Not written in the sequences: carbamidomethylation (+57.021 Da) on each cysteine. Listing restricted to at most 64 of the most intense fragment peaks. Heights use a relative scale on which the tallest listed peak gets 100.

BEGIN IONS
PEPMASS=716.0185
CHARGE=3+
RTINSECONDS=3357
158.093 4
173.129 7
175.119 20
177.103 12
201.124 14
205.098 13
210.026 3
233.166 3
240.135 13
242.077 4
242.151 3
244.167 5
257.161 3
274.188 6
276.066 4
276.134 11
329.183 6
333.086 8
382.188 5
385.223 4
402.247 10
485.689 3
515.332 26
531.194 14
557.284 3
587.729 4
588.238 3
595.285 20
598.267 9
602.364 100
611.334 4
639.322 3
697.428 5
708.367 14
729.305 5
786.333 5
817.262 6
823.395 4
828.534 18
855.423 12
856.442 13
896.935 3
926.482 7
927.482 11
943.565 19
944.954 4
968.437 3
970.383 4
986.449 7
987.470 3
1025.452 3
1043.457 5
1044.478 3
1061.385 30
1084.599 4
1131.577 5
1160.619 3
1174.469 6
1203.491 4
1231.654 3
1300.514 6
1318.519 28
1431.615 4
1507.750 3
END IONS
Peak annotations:
175.119 → y1 +R
274.188 → y2 +V
402.247 → y3 +Q
515.332 → y4 +L
602.364 → y5 +S
828.534 → y7 +IL
943.565 → y8 +D
1160.619 → y10 +GC
1507.750 → y13 +TDM
944.954 → y16^2+ +PFH
639.322 → b6
986.449 → b9 +TDM
1043.457 → b10 +G
1203.491 → b11 +C
1318.519 → b12 +D
1431.615 → b13 +I
158.093 → y1-NH3
257.161 → y2-NH3
385.223 → y3-NH3
697.428 → y6-H2O
240.135 → b3-H2O
968.437 → b9-H2O
1025.452 → b10-H2O
1300.514 → b12-H2O
611.334 → a6
173.129 → internal-SL-CO
201.124 → internal-SL
242.151 → internal-LQ
276.066 → internal-CD
329.183 → internal-SLQ
333.086 → internal-GCD
382.188 → internal-PFH
598.267 → internal-PFHTD
729.305 → internal-PFHTDM
Assignment: GSLPFHTDMGCDILSLQVR
Confidence in the match: 99%
PTMs: only the fixed ones | Theoretical neutral mass: 2145.0347 Da | Precursor error: -0.5 ppm | Matched intensity: 61% | Backbone bonds with an ion: 12 of 18 | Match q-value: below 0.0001 | Protein match: TauD/TfdA-like domain-containing protein (I1REJ8)

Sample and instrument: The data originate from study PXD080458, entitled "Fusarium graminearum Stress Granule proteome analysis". The sample comes from Fusarium graminearum. Sample conditions: extract: stress granule-enriched fraction. Protease for the digest: trypsin. Spectra from Q Exactive.